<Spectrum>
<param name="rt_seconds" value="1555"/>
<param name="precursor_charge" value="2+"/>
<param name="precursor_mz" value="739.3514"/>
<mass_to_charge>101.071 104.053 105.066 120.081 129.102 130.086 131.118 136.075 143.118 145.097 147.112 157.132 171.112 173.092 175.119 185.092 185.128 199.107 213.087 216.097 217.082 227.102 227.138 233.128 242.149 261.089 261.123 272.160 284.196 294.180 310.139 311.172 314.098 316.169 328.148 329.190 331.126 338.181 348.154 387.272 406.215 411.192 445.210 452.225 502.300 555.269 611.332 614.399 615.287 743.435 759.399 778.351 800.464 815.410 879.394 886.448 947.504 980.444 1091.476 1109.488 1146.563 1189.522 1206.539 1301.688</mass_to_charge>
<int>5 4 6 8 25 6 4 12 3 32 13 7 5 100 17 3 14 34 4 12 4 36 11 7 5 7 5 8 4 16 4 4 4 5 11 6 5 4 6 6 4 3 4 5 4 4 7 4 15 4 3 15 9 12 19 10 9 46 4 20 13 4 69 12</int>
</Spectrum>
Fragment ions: 175.119 (y1), 338.181 (y2), 452.225 (y3), 615.287 (y4), 778.351 (y5), 879.394 (y6), 980.444 (y7), 1109.488 (y8), 1206.539 (y9), 173.092 (b2), 272.160 (b3), 1091.476 (y8-H2O), 1189.522 (y9-NH3), 145.097 (a2), 143.118 (int(AV-CO)), 171.112 (int(AV)), 199.107 (int(PE-CO)), 227.102 (int(PE)), 310.139 (int(PET-H2O)), 328.148 (int(PET)), 136.075 (immonium Y)
Top candidate: TAVPETTYYNYR
Est. probability: 99%
Other possibilities: none close
Modifications: none | Formula: C67H96N16O22 | Theoretical neutral mass: 1476.6885 Da | Precursor neutral mass: 1476.688 Da | Stretches of unproven order: T1-A2

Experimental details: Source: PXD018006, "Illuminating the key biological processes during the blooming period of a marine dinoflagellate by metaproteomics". Sample from Prorocentrum donghaiense. The digesting enzyme was trypsin. The spectra come from Q Exactive HF, and fragmentation was by HCD.